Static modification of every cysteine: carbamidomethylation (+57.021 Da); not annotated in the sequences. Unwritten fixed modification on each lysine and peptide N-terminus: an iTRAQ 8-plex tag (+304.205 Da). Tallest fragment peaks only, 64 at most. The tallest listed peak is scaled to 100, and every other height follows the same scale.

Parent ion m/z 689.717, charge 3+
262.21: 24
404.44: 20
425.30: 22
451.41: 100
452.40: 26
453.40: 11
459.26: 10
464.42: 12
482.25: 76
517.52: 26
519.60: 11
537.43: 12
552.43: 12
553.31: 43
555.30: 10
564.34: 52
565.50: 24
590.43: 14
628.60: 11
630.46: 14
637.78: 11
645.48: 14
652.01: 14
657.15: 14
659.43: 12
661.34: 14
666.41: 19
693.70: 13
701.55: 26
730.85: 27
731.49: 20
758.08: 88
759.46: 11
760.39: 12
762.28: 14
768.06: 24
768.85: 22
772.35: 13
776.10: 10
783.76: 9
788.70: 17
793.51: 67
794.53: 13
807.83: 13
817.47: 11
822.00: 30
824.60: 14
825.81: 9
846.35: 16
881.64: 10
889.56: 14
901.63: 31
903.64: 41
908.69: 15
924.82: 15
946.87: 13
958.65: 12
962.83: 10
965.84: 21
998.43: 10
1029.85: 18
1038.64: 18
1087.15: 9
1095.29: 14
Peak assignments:
  262.21 y2 +SR
  425.30 y3 +Y
  482.25 y4 +G
  553.31 y5 +A
  666.41 y6 +L
  1038.64 y9 +DEQ
  555.30 y10^2 +A
  776.10 y15^2
  404.44 b1 +V
  517.52 b2 +I
  630.46 b3 +L
  731.49 b4 +T
  788.70 b5 +G
  901.63 b6 +I
  451.41 b6^2
  958.65 b7 +G
  1029.85 b8 +A
  637.78 b10^2 +DE
  701.55 b11^2 +Q
  758.08 b12^2 +L
  793.51 b13^2 +A
  822.00 b14^2 +G
  903.64 b15^2 +Y
Top candidate: VILTGIGADEQLAGYSR
Probability correct: 0.99
Matched intensity: 55% | Cleavages seen: 14 of 16 | Precursor neutral mass: 2066.129 Da

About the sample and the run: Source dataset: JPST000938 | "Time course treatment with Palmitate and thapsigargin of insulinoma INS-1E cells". Source organism: Rattus rattus. Sample conditions: material: INS-1E insulinoma cells; strain: INS-1E. The proteins had been digested by trypsin. Fragmentation was carried out by CID, with LTQ Orbitrap Velos as the instrument. The fragment scans are low resolution (about ±0.5 m/z).